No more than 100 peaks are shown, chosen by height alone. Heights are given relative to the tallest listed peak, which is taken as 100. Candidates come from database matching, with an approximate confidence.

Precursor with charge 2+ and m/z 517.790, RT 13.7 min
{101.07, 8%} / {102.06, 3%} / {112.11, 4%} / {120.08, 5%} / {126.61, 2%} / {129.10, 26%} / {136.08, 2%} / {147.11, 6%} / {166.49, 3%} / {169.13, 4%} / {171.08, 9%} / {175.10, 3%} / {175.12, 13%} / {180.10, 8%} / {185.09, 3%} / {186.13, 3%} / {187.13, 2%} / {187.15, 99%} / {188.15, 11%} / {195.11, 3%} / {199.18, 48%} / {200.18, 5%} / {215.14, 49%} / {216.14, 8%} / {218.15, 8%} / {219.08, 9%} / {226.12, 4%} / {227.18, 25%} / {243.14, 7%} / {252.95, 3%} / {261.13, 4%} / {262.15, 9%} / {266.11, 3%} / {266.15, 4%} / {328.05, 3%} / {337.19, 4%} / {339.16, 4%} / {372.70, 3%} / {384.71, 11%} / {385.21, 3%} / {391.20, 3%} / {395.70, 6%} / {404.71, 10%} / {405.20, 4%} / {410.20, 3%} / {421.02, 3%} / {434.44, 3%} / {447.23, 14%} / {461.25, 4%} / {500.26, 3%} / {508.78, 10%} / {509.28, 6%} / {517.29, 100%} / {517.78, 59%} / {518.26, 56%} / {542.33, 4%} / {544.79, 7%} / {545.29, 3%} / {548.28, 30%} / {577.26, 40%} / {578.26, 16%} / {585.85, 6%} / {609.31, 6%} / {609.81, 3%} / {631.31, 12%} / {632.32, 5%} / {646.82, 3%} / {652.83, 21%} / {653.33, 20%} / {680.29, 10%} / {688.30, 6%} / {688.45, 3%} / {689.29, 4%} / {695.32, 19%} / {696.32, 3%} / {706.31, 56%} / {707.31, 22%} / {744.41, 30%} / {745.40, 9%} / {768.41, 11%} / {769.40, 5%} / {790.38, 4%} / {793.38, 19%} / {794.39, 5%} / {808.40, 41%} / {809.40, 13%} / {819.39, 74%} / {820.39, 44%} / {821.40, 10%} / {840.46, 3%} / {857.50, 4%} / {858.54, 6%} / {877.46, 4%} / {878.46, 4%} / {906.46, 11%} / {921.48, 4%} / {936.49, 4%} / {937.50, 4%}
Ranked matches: {"IILM(ox)TGGGTR": "confident"}
Modified residues: oxidation on M4
Elemental formula: C43H79N13O14S
Calculated mass: 1033.5590 Da
Matched intensity: 22%
Bonds covered: 6 of 9
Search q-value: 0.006
Source protein: Uridine kinase (C3Y92_01190, A0A4P6HHG7)
Observed mass: 1033.565 Da
Residues whose order the peaks leave open: G6-T9
Fragment assignments: 175.12 = y1+ | 199.18 = a2+ | 200.18 = a2+ M+1 | 227.18 = b2+ | 339.16 = y7-H2O++ | 395.70 = y8-H2O++ | 404.71 = y8++ | 405.20 = y8++ M+1 | 447.23 = y5+ | 461.25 = y9++ | 508.78 = precursor-H2O++ | 509.28 = precursor-H2O++ M+1 | 548.28 = y6+ | 695.32 = y7+ | 696.32 = y7+ M+1 | 744.41 = y8-CH4SO+ | 790.38 = y8-H2O+ | 808.40 = y8+ | 809.40 = y8+ M+1 | 921.48 = y9+
Looks chimeric with: TLLEGEESR (2+, m/z 517.27): 215.14 = b2+ | 262.15 = y2+ | 391.20 = y3+ | 577.26 = y5+ | 706.31 = y6+ | 819.39 = y7+

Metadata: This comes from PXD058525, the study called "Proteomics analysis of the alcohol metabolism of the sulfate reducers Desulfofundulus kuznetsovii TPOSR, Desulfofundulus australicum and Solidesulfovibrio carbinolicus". Experimental condition: material: cells; genotype: wild type; treatment: electron donor: ethanol; dose: 20 mM; medium: sulfate basal medium with cobalt and vitamin B12; time: mid-exponential phase. Digestion was done with trypsin. The spectra come from Orbitrap Exploris 480, and fragmentation was by HCD.